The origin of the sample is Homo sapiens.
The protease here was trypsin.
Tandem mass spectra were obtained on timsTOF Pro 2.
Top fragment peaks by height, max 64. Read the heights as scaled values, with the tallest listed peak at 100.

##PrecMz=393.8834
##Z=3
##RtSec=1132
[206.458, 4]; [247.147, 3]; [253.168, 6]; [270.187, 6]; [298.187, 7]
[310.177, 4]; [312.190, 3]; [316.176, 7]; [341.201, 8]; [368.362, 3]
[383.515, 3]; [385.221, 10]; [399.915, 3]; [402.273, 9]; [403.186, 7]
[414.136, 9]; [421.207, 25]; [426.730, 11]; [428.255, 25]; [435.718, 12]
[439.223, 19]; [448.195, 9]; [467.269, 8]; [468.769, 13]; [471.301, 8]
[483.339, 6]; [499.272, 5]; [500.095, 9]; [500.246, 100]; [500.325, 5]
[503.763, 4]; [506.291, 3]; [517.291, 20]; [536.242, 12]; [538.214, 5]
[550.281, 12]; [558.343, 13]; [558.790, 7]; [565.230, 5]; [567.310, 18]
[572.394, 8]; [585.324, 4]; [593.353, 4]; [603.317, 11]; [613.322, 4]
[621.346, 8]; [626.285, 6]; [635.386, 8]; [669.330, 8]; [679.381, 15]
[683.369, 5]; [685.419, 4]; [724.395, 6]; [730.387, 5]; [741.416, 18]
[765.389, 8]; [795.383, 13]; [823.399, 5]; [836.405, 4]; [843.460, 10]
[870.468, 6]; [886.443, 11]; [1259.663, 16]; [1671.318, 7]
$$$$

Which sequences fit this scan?
LRDDIKEYK (prob. 99%)

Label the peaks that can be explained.
b_2-17 at 253.17, y_2 at 310.18, b_3 at 385.22, y_3-18 at 421.21, b_7-18^2 at 426.73, y_3 at 439.22, b_4 at 500.25, y_4-17 at 550.28, y_4 at 567.31, b_5 at 613.32, b_6-17 at 724.40, b_6 at 741.42, b_7 at 870.47

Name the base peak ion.
That peak, m/z 500.246, is b_4: the first 4 residues (LRDD), charge 1+.

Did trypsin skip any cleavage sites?
Number missed: 2, directly after R2 and K6.

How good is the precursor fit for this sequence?
Theory gives m/z 393.8838; the error is then -1.0 ppm.

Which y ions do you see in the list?
y2, y3 and y4.